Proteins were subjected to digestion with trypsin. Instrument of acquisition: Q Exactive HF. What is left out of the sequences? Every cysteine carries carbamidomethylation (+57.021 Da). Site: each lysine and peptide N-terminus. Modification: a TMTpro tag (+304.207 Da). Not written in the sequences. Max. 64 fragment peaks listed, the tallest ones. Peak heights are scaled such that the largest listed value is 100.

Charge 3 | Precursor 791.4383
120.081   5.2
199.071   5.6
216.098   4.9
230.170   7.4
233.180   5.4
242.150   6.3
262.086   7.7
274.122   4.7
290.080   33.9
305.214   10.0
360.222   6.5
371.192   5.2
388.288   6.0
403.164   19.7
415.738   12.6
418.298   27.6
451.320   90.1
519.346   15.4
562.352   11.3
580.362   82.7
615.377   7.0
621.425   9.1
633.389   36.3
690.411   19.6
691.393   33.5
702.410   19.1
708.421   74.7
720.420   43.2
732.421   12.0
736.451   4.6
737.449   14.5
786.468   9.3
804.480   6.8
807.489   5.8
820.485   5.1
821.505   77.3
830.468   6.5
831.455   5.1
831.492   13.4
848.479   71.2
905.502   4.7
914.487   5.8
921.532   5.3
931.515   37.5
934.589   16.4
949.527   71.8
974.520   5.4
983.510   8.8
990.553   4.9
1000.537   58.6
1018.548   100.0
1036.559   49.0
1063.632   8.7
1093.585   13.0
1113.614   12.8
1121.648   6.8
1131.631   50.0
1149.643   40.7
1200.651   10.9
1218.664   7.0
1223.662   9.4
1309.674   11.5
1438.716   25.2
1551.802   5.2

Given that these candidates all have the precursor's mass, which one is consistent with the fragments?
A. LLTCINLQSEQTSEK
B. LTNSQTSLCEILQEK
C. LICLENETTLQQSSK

Option B, LTNSQTSLCEILQEK. How many b and y ions does each candidate match? 3 for A, 18 for B and 2 for C.

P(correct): 99%
Peak assignments:
  216.098 int(TN)
  242.150 int(LQ)
  262.086 int(CE-CO)
  274.122 int(LC)
  290.080 int(CE)
  305.214 intact tag
  371.192 int(LQE)
  403.164 int(LCE)
  418.298 b1
  451.320 y1
  519.346 b2
  562.352 y2-H2O
  580.362 y2
  615.377 b3-H2O
  633.389 b3
  690.411 y3-H2O
  691.393 y3-NH3
  702.410 b4-H2O
  708.421 y3
  720.420 b4
  804.480 y4-NH3
  820.485 a5
  821.505 y4
  830.468 b5-H2O
  831.455 b5-NH3
  848.479 b5
  921.532 a6
  931.515 b6-H2O
  934.589 y5
  949.527 b6
  1018.548 b7-H2O
  1036.559 b7
  1063.632 y6
  1121.648 a8
  1131.631 b8-H2O
  1149.643 b8
  1223.662 y7
  1309.674 b9
  1438.716 b10
  1551.802 b11